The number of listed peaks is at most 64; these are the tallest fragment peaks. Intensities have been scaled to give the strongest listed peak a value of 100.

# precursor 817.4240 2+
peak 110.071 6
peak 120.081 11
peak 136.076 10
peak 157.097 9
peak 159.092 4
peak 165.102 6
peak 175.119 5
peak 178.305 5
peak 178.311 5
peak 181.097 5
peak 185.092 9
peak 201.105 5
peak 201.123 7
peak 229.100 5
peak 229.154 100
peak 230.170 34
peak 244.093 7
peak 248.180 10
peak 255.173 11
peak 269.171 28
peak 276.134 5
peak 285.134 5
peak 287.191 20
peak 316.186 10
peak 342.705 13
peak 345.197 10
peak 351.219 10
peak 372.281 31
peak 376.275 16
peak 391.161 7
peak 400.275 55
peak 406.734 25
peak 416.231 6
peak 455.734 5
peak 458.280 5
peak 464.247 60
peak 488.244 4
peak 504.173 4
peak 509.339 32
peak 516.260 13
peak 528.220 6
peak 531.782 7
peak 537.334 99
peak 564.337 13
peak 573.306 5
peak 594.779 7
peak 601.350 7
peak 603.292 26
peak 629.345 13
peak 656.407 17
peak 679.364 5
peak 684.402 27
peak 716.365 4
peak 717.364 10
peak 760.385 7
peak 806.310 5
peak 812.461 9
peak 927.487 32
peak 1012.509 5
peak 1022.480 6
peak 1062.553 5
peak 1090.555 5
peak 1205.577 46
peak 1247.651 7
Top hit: (tmt)-GIHFQDYDISPL [very strong]
Error: -1.0 ppm
Matched intensity: 71%
Bond coverage: 10 of 11
Source protein: 15-hydroxyprostaglandin dehydrogenase [NAD(+)] (Hpgd, Q8VCC1)
Taxon: Mus musculus
Observed mass: 1632.833 Da
Order not fixed by the main ion series: P11-L12
Peak assignments: 110.071: imm. H; 120.081: imm. F; 136.076: imm. Y; 157.097: internal SP-CO; 185.092: internal SP; 201.123: internal IS; 229.154: y2; 230.170: whole tag; 244.093: internal QD; 276.134: internal FQ; 285.134: internal HF; 287.191: b1; 316.186: y3; 372.281: a2; 391.161: internal FQD; 400.275: b2; 455.734: b6-NH3++; 464.247: b6++; 509.339: a3; 528.220: internal HFQD; 537.334: b3; 594.779: b8-NH3++; 603.292: b8++; 656.407: a4; 684.402: b4; 812.461: b5; 927.487: b6; 1062.553: a7; 1090.555: b7; 1205.577: b8

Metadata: The sample was taken from Mus musculus. Sample details: material: jejunal tissue. Proteolytic enzyme: trypsin. Spectra were recorded on Orbitrap Fusion Lumos using HCD fragmentation.